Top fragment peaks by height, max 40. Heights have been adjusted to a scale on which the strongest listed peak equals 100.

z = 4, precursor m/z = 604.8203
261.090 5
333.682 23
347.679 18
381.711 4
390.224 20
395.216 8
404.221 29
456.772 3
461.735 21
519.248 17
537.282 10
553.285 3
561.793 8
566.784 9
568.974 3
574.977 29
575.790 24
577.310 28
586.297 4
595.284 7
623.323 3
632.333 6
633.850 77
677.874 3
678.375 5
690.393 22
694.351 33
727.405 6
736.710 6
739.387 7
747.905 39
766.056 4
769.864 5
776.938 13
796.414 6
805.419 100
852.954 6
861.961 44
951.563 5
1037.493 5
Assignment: SIHQEVLDDLLDSAYSEIIKK
Confidence: 90%
Elemental formula: C107H174N26O37; Monoisotopic mass: 2415.2533 Da; Matched intensity: 82%; Bonds covered: 8 of 20; Precursor neutral mass: 2415.252 Da
Fragment assignments:
- 577.31: y10 2+
- 633.85: y11 2+
- 690.39: y12 2+
- 747.91: y13 2+
- 805.42: y14 2+
- 537.28: y14 3+
- 861.96: y15 2+
- 574.98: y15 3+
- 739.39: y19 3+
- 595.28: b5
- 694.35: b6
- 347.68: b6 2+
- 404.22: b7 2+
- 461.74: b8 2+
- 1037.49: b9
- 519.25: b9 2+
- 575.79: b10 2+
- 632.33: b11 2+
- 796.41: y14-H2O 2+
- 852.95: y15-H2O 2+
- 395.22: b7-H2O 2+
- 566.78: b10-H2O 2+
- 623.32: b11-H2O 2+

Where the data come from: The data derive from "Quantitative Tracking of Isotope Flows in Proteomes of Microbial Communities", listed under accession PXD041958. The sample: organism: acid mine drainage microbial community; material: biofilm; time: time point 0; setting: laboratory bioreactor, 40 °C, aerobic. Proteins were subjected to digestion with trypsin. Acquired on LTQ Orbitrap Velos with CID.